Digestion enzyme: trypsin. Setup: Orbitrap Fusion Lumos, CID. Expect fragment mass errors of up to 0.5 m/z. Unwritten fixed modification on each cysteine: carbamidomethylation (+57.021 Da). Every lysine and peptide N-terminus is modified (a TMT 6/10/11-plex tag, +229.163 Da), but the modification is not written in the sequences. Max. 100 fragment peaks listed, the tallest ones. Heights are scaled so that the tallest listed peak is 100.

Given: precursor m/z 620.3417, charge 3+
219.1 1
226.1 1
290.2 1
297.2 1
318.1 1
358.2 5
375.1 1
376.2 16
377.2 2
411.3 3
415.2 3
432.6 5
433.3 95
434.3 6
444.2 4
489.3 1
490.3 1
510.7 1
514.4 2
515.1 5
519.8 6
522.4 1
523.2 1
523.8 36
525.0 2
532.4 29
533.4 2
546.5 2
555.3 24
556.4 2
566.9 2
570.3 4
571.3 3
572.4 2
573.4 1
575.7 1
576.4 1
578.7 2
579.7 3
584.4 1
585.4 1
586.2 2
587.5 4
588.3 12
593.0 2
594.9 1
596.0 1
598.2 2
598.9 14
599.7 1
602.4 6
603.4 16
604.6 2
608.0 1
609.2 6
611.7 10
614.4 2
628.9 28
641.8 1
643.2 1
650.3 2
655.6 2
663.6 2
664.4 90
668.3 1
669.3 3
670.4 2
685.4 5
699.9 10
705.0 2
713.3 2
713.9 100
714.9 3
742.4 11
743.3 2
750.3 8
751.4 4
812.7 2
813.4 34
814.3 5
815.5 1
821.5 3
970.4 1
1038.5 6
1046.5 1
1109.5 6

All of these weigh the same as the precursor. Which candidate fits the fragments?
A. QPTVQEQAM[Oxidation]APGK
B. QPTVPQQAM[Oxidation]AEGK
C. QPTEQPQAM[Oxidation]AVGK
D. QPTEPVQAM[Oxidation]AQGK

C
Matched ions (b and y): 8 for A, 8 for B, 16 for C and 8 for D.

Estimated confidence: 0.99
Interpreted peaks: 713.9 = b11²⁺, 433.3 = y2, 664.4 = b10²⁺, 523.8 = y8²⁺, 813.4 = b5, 532.4 = y3, 628.9 = b9²⁺, 555.3 = b8²⁺, 603.4 = y4, 376.2 = y1, 742.4 = b12²⁺ or y12-H2O²⁺, 750.3 = y5, 519.8 = b7²⁺, 1038.5 = b7, 434.3 = y2 isotope, 1109.5 = b8, 358.2 = b1, 685.4 = b4, 814.3 = b5 isotope, 411.3 = y6²⁺, 415.2 = y2-H2O, 821.5 = y6, 705.0 = b11-H2O²⁺, 533.4 = y3 isotope, 377.2 = y1 isotope, 604.6 = y4 isotope